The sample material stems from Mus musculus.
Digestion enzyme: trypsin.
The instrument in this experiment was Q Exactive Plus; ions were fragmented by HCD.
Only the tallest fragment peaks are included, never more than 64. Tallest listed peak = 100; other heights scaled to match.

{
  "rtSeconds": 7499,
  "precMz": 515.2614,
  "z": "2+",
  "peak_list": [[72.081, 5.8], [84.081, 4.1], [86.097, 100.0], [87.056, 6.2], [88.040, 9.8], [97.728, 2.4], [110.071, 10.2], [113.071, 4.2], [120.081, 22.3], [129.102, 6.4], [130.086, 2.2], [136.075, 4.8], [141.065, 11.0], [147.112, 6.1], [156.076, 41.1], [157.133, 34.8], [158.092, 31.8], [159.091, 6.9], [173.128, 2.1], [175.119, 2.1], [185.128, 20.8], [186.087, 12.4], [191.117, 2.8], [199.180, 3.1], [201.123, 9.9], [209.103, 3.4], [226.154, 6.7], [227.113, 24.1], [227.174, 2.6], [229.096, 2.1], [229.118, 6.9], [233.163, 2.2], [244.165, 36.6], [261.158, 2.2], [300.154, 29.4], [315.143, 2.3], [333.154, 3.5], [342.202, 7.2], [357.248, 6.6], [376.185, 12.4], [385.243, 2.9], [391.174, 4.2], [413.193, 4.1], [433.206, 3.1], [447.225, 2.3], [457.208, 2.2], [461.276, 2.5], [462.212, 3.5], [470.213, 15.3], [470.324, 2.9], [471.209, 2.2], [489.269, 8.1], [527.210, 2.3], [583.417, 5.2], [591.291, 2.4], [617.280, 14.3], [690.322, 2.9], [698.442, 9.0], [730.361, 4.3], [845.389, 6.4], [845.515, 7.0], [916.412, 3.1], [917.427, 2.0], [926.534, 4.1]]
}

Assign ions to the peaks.
| m/z | ion |
|---|---|
| 86.097 | L/I immonium |
| 88.040 | D immonium |
| 110.071 | H immonium |
| 120.081 | F immonium |
| 156.076 | y1 |
| 157.133 | a2 |
| 159.091 | W immonium |
| 185.128 | b2 |
| 201.123 | int DL-CO |
| 209.103 | y2-H2O |
| 227.113 | y2 |
| 229.118 | int DL |
| 233.163 | int LF-CO |
| 261.158 | int LF |
| 300.154 | b3 |
| 315.143 | int GWA |
| 376.185 | int DLF |
| 391.174 | int FGW |
| 413.193 | y3 |
| 433.206 | int DLFG |
| 447.225 | int ADLF |
| 462.212 | int FGWA |
| 470.213 | y4 |
| 617.280 | y5 |
| 730.361 | y6 |
| 845.389 | y7 |

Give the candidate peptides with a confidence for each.
1. LADLFGWAH - 99%

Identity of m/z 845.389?
m/z: 845.389 | Ion: y7 | Description: the last 7 residues (DLFGWAH), charge 1+